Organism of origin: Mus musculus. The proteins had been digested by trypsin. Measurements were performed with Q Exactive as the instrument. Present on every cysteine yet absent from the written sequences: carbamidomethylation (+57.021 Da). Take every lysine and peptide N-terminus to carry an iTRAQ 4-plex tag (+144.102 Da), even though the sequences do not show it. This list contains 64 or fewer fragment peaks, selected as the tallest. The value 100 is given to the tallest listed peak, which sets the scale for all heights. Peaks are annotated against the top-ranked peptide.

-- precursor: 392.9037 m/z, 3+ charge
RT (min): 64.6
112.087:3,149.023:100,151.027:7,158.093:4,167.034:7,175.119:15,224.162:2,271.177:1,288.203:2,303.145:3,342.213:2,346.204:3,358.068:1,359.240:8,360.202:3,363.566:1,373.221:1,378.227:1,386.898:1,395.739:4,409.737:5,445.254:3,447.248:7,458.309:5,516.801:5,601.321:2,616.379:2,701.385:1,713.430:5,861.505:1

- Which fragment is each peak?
  112.087 immonium R-NH3
158.093 y1-NH3+
175.119 y1+
271.177 y2-NH3+
288.203 y2+
342.213 y3-NH3+
359.240 y3+
360.202 b5++
386.898 prec-H2O+++
409.737 b6++
445.254 b7++
447.248 b2-NH3+
458.309 y4+
601.321 b4-NH3+
616.379 y6+
701.385 b5-H2O+
713.430 y7+

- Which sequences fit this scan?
  YRPGTVALR, very strong, 99%

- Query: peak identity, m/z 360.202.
  The signal at m/z 360.202 is annotated b5++: the first 5 residues (YRPGT), charge 2+.